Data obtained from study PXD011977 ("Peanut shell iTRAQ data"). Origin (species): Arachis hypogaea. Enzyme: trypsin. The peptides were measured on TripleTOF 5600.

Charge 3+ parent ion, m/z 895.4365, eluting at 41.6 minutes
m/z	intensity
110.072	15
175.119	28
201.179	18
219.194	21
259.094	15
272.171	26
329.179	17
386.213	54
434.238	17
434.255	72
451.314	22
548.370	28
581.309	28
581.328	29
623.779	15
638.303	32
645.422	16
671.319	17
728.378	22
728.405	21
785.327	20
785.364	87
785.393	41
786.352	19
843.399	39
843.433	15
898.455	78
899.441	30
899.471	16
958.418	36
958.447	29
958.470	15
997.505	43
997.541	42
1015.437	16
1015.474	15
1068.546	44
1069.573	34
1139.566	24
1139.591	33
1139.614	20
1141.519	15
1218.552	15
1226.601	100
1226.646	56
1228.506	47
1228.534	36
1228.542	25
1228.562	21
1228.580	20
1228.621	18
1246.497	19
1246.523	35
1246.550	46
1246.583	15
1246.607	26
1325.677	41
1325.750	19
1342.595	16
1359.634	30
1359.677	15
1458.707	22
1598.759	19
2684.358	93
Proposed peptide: (+304.21)-EFFDDGSGSIVSAAVIFHDNPR, 0.99
Mass error: -11.5 ppm
Intensity explained: 48%
Bond coverage: 18 of 21
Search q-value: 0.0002
Observed mass: 2683.288 Da
Residues the ladder does not order: S7-S9, H18-D19
Ion assignments:
175.119	y1+
272.171	y2+
386.213	y3+
638.303	y5+
785.364	y6+
898.455	y7+
997.505	y8+
1068.546	y9+
1139.591	y10+
1226.646	y11+
1325.677	y12+
434.255	b1+
581.328	b2+
728.405	b3+
843.433	b4+
958.447	b5+
1015.474	b6+
1246.550	b9+
1359.634	b10+
1458.707	b11+
1141.519	b8-H2O+
1228.542	b9-H2O+
1598.759	b13-H2O+
1246.607	b21-H2O++
1218.552	a9+
329.179	internal-VSAA
110.072	Imm-H